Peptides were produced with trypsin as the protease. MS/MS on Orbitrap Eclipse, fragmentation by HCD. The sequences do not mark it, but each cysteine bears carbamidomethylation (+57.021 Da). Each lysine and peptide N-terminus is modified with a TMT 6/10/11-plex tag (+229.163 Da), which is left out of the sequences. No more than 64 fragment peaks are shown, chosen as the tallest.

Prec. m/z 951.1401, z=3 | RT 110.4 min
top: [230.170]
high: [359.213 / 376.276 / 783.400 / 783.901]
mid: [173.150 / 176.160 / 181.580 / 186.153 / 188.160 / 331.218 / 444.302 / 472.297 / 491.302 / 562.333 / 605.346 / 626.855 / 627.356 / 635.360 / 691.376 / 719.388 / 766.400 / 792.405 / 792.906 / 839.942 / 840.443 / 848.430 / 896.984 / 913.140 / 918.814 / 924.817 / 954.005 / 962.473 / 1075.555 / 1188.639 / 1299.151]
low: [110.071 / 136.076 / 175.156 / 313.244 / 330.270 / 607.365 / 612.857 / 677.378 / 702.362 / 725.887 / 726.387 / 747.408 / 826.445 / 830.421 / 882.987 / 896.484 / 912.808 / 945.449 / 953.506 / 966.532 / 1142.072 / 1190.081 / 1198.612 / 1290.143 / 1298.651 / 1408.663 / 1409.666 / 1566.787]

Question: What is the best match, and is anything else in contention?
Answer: EIYMKEES[Phospho]DLLNENNDK (0.99)

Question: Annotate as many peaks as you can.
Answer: y1 at 376.276; y2 at 491.302; y3 at 605.346; y4 at 719.388; y5 at 848.430; y6 at 962.473; y7 at 1075.555; y8 at 1188.639; b1 at 359.213; b2 at 472.297; b3 at 635.360; b4 at 766.400; b5++ at 562.333; b6++ at 626.855; b7++ at 691.376; y4-NH3 at 702.362; y5-H2O at 830.421; b8-H3PO4++ at 725.887; b9-H3PO4++ at 783.400; b10-H3PO4++ at 839.942; b11-H3PO4++ at 896.484; b12-H3PO4++ at 953.506; a1 at 331.218; a2 at 444.302; a3 at 607.365; imm(Y) at 136.076; cleaved tag at 230.170; b6++ M+1 at 627.356; b8-H3PO4++ M+1 at 726.387; b9-H3PO4++ M+1 at 783.901; b10-H3PO4++ M+1 at 840.443; b11-H3PO4++ M+1 at 896.984; b12-H3PO4++ M+1 at 954.005

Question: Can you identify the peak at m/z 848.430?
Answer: What appears at m/z 848.430 is y5, namely the last 5 residues (ENNDK), charge 1+.

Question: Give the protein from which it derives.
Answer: C2 domain-containing protein (PF3D7_0208100.1, O96168), residues 765 to 781.

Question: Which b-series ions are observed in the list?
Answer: b1, b2, b3, b4, b5, b6 and b7.